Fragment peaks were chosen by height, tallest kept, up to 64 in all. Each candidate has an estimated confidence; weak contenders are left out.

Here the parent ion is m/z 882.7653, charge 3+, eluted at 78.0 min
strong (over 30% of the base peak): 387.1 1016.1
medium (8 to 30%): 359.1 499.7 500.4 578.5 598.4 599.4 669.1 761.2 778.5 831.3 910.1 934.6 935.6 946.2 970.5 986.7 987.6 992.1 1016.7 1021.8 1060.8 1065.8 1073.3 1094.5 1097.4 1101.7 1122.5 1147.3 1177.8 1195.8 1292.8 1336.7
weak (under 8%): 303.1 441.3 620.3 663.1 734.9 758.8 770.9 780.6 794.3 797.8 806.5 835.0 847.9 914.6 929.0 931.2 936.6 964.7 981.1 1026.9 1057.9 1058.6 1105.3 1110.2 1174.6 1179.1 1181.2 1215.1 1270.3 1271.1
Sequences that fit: {"QQFLVYC(pam)EIDGSGNGWTVFQKR": "favoured"}
Assignments:
y2	303.1
b3-NH3	387.1
b4-NH3	500.4
y4	578.5
b5-H2O or b9^2	598.4
b5-NH3	599.4
y12^2	669.1
y6	778.5
y16^2	934.6
y7	964.7
y17^2	1016.1
y8	1021.8
y18^2	1065.8
y19^2	1122.5
b9-H2O	1177.8
b9 or y20^2	1195.8
b10-H2O	1292.8
y12	1336.7

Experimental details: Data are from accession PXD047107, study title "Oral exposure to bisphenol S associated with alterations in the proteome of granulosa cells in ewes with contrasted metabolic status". The sample originates from Ovis aries. Proteolysis: trypsin. What were the spectra measured on? LTQ Orbitrap Velos. Fragments were measured at unit resolution, so match them within 0.5 m/z.